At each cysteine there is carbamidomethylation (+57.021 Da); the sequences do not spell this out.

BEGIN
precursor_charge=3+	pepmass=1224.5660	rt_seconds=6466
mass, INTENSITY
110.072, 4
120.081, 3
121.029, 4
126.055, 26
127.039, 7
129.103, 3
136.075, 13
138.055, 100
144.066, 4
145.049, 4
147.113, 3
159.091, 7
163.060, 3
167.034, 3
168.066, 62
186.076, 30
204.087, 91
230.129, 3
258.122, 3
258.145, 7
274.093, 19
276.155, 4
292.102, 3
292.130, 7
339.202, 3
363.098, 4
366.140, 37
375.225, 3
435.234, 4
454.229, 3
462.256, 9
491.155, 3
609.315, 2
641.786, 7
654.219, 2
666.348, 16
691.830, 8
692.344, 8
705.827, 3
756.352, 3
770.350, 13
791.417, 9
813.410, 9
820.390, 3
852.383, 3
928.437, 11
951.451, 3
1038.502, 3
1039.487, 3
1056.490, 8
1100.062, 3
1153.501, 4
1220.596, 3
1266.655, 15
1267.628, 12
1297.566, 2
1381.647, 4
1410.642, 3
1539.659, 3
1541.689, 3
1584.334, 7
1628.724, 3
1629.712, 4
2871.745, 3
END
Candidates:
#1 AWPTHVVCSDSGLEVLYQSCDPLQDFGFSVEK at M+1	good
Elemental formula: C163H240N40O53S2; Monoisotopic mass: 3669.6756 Da; Bonds covered: 22 of 31; From protein: Lymphocyte antigen 86 (LY86, O95711); Residues: 26-57; Protein's organism: Homo sapiens
Peak assignments: 147.113 = y1 | 276.155 = y2 | 375.225 = y3 | 462.256 = y4 | 609.315 = y5 | 666.348 = y6 | 813.410 = y7 | 928.437 = y8 | 1056.490 = y9 | 1266.655 = y11 | 1381.647 = y12 | 1541.689 = y13 | 1628.724 = y14 | 258.122 = b2 | 692.344 = b6 | 791.417 = b7 | 951.451 = b8 | 1038.502 = b9 | 1153.501 = b10 | 1297.566 = b12 | 1410.642 = b13 | 705.827 = b13++ | 770.350 = b14++ | 129.103 = y1-H2O | 258.145 = y2-H2O | 1039.487 = y9-NH3 | 230.129 = a2 | 292.130 = int(GFS) | 339.202 = int(PLQ) | 363.098 = int(CSD) | 435.234 = int(PTHV) | 454.229 = int(DPLQ) | 491.155 = int(QSCD) | 110.072 = imm H | 120.081 = imm F | 136.075 = imm Y | 159.091 = imm W

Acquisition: Organism: Homo sapiens. The sample: material: cerebrospinal fluid; method: label-free nanoLC-MS/MS, Q Exactive DDA Top12. Fragmentation type: HCD.